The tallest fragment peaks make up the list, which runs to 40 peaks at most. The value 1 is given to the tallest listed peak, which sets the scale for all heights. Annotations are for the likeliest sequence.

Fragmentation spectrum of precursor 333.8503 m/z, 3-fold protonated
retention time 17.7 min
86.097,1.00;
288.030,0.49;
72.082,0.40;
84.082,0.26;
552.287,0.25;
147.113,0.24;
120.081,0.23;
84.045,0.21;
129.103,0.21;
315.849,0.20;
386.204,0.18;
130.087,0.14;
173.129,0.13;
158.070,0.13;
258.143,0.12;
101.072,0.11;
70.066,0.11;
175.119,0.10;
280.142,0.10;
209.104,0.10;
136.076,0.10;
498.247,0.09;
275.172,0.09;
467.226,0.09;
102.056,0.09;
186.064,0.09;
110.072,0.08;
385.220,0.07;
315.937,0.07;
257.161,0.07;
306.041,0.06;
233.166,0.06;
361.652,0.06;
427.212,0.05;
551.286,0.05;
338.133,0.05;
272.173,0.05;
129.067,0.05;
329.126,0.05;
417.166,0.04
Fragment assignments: V immonium at 72.082; K-17 immonium at 84.082; y1 at 147.113; F immonium at 120.081; Q-17 immonium at 84.045; y1-18 at 129.103; y3-17 at 386.204; y1-17 at 130.087; y2-17 at 258.143; Q immonium at 101.072; b3 at 280.142; b2 at 209.104; b5 at 498.247; y2 at 275.172; H immonium at 110.072; y3-18 at 385.220; y2-18 at 257.161; b4 at 427.212
Assignment: AHAFAVQQK
Conf.: firm, 99%
Also possible: none in contention
Mods: none | Formula: C45H70N14O12 | Theoretical neutral mass: 998.5298 Da | Intensity explained: 45% | Protein match: Plectin (PLEC, Q15149)

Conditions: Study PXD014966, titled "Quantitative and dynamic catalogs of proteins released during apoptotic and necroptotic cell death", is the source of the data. The sample under study is from Homo sapiens. Conditions of this sample: time: 3 h; method: label-free. Proteins were subjected to digestion with trypsin. Fragmentation technique: HCD.